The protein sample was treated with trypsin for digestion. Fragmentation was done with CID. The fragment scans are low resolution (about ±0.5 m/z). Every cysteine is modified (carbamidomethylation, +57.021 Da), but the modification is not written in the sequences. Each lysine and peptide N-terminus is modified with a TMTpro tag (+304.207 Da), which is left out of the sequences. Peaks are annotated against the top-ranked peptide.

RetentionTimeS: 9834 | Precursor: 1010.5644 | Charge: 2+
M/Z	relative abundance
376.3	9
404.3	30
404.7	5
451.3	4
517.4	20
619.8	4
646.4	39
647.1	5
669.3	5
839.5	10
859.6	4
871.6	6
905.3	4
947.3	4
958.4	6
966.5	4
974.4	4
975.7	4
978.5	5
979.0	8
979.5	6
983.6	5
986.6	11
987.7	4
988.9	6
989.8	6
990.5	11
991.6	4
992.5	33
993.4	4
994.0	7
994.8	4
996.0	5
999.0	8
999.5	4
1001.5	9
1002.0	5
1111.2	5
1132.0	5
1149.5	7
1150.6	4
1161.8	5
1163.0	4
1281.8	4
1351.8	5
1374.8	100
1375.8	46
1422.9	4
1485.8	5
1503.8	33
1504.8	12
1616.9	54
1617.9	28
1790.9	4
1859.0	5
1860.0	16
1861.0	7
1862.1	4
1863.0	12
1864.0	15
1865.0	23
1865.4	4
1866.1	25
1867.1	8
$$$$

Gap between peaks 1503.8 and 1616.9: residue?
The observed gap, 113.1, agrees with the residue mass of leucine or isoleucine (L/I), 113.1.

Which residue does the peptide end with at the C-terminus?
Arginine (R)

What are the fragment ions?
{"y5": 669.3, "y7": 839.5, "y8": 986.6, "y11": 1374.8, "y12": 1503.8, "y13": 1616.9, "b1": 404.3, "b2": 517.4, "b3": 646.4, "b5": 871.6, "b9": 1351.8, "b10": 1422.9, "y12-18": 1485.8, "a1": 376.3, "p-18^2": 1001.5, "y8 iso1": 987.7, "y11 iso1": 1375.8, "y12 iso1": 1504.8, "y13 iso1": 1617.9}

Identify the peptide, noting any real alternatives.
VIEPQYFGLAYLFR [0.99]

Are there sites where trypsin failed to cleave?
No site was missed.

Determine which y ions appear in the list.
y5, y7, y8, y11, y12 and y13.